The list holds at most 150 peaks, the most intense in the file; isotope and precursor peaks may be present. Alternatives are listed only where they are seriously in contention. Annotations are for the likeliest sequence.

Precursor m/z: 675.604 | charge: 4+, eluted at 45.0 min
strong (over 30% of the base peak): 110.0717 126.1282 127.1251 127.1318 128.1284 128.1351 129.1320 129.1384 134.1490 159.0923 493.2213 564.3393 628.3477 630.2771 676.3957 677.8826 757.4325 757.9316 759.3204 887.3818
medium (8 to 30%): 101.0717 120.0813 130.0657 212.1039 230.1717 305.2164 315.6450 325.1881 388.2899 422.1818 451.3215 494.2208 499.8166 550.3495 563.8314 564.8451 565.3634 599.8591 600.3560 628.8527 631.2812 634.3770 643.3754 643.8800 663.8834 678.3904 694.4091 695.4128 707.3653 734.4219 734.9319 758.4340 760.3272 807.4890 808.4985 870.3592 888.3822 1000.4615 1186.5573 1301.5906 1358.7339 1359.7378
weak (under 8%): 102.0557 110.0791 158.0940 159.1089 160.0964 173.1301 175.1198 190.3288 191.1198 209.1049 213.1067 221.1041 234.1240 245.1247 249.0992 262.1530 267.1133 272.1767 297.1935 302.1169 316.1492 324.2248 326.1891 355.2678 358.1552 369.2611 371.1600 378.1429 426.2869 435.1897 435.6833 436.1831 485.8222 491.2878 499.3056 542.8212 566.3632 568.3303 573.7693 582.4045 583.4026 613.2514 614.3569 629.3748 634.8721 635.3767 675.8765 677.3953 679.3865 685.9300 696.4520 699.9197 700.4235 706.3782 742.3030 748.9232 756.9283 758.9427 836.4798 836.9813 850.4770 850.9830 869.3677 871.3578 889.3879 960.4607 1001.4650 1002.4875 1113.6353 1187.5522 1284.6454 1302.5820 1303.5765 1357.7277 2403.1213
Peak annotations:
101.0717 → imm. Q
102.0557 → imm. E
110.0717 → imm. H
120.0813 → imm. F
126.1282 → reporter
127.1251 → reporter
127.1318 → reporter
128.1284 → reporter
128.1351 → reporter
129.1320 → reporter
129.1384 → reporter
134.1490 → reporter
158.0940 → y1-NH3
159.0923 → imm. W
160.0964 → imm. W iso1
175.1198 → y1
209.1049 → internal HA
245.1247 → y2-NH3
262.1530 → y2
302.1169 → internal DW
305.2164 → whole tag
315.6450 → y5^2
316.1492 → internal SLD
369.2611 → b1^2
371.1600 → y6-H2O^2
422.1818 → y3
426.2869 → b2^2
435.1897 → y7-H2O^2
435.6833 → y7-NH3^2
436.1831 → y7-NH3^2 iso1
493.2213 → y4
494.2208 → y4 iso1
499.8166 → b3^2
564.3393 → b4^2
564.8451 → b4^2 iso1
599.8591 → b5^2
600.3560 → b5^2 iso1
613.2514 → y5-NH3
630.2771 → y5
631.2812 → y5 iso1
634.3770 → b6-H2O^2
643.3754 → b6^2
643.8800 → b6^2 iso1
699.9197 → b7^2
700.4235 → b7^2 iso1
742.3030 → y6-NH3
748.9232 → b8-NH3^2
757.4325 → b8^2
757.9316 → b8^2 iso1
758.4340 → b8^2 iso2
758.9427 → b8^2 iso3
759.3204 → y6
760.3272 → y6 iso1
850.4770 → b9^2
850.9830 → b9^2 iso1
869.3677 → y7-H2O
870.3592 → y7-NH3
871.3578 → y7-NH3 iso1
887.3818 → y7
888.3822 → y7 iso1
889.3879 → y7 iso2
1000.4615 → y8
1001.4650 → y8 iso1
1186.5573 → y9
1187.5522 → y9 iso1
1301.5906 → y10
Sequence: [TMTpro]-K[TMTpro]NFEASLDWLQEHAC[Carbamidomethyl]SR (prob. 0.99)
Chemical formula: C106[13C]14H185N29[15N]4O35S
Matched intensity: 73%
Bonds covered: 16 of 16
Taxon: Mus musculus
Stretches of unproven order: none

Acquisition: The material is from Mus musculus. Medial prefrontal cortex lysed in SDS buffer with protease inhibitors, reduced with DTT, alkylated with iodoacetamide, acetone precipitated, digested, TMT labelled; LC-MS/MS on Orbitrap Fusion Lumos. Sample details: material: medial prefrontal cortex. The enzyme used for digestion was trypsin. For these measurements the instrument was Orbitrap Fusion Lumos.